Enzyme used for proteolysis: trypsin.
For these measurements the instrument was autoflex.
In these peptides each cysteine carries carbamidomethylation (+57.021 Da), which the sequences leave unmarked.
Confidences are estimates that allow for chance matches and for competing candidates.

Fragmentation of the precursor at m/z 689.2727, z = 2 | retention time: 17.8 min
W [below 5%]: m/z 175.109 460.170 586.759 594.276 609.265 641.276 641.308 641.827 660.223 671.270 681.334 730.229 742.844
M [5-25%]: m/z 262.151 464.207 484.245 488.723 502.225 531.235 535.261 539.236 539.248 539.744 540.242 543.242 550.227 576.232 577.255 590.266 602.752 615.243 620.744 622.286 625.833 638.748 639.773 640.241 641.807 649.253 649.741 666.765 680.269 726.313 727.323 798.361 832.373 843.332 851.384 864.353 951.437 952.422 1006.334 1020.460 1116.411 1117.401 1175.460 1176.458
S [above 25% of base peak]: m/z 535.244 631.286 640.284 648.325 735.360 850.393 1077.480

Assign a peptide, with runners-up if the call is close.
  TTGS[Phospho]TDSLASDSR, probability 98%

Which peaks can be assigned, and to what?
175.109: a2
262.151: y2
464.207: y4
535.244: y5
539.248: y11-H3PO4++
638.748: y12++
640.284: p-H3PO4++
648.325: y6
680.269: p-H2O++
730.229: b7
735.360: y7
832.373: y8-H2O
850.393: y8
951.437: y9
1020.460: y10-H3PO4
1077.480: y11-H3PO4
1116.411: b11
1175.460: y11
1176.458: y11 isotope

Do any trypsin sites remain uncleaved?
No.

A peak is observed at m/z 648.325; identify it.
The signal at m/z 648.325 is annotated y6: the last 6 residues (LASDSR), charge 1+.

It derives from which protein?
Inactive tyrosine-protein kinase PRAG1 (PRAG1, Q86YV5), residues 756 to 768.

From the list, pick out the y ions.
y2, y4, y5, y6, y7, y8, y9, y11 and y12.